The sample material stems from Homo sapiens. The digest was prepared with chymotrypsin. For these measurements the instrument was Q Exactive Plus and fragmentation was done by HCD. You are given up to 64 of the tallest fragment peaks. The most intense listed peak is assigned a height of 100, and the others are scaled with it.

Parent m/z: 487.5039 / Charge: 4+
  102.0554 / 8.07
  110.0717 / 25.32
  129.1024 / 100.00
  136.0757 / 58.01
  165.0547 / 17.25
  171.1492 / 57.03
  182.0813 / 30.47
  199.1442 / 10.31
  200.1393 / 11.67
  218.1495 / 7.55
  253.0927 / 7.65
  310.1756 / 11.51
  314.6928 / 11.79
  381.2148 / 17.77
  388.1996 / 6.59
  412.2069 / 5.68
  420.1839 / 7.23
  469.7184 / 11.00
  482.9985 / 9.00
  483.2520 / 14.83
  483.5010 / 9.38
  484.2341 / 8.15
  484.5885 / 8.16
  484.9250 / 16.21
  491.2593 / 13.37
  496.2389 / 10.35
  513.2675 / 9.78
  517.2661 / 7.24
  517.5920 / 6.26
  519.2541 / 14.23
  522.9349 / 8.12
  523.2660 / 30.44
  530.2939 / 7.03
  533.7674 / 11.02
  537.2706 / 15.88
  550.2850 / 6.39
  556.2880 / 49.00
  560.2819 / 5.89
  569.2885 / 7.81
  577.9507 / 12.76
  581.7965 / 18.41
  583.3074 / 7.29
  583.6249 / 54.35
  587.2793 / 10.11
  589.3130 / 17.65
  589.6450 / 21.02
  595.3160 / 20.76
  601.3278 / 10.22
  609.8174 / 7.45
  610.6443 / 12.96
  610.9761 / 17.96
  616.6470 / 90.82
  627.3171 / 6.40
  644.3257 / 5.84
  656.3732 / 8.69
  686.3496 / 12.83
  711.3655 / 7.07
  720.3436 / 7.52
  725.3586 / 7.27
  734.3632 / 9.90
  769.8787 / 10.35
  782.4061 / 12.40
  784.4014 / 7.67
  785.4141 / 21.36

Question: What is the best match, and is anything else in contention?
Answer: VVDRSVEHDKASKDAKY
Est. probability: 0.99

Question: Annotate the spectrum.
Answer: 102.0554 [immonium E]; 110.0717 [immonium H]; 136.0757 [immonium Y]; 171.1492 [a2]; 182.0813 [y1]; 199.1442 [b2]; 200.1393 [internal KA]; 253.0927 [internal HD]; 310.1756 [y2]; 381.2148 [y3]; 388.1996 [y10^3]; 482.9985 [prec-H2O^4]; 483.2520 [prec-NH3^4]; 483.5010 [prec-NH3^4 M+1]; 484.5885 [b13^3]; 496.2389 [y4]; 513.2675 [y9^2]; 519.2541 [b9^2]; 522.9349 [b14^3]; 581.7965 [y10^2]; 583.3074 [b10^2]; 583.6249 [y15^3]; 589.3130 [b16^3]; 589.6450 [b16^3 M+1]; 609.8174 [b11-H2O^2]; 616.6470 [y16^3]; 656.3732 [b6]; 711.3655 [y6]; 782.4061 [y7]; 785.4141 [b7]

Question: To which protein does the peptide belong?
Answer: 26S proteasome non-ATPase regulatory subunit 5 (PSMD5, Q16401), residues 441 to 457.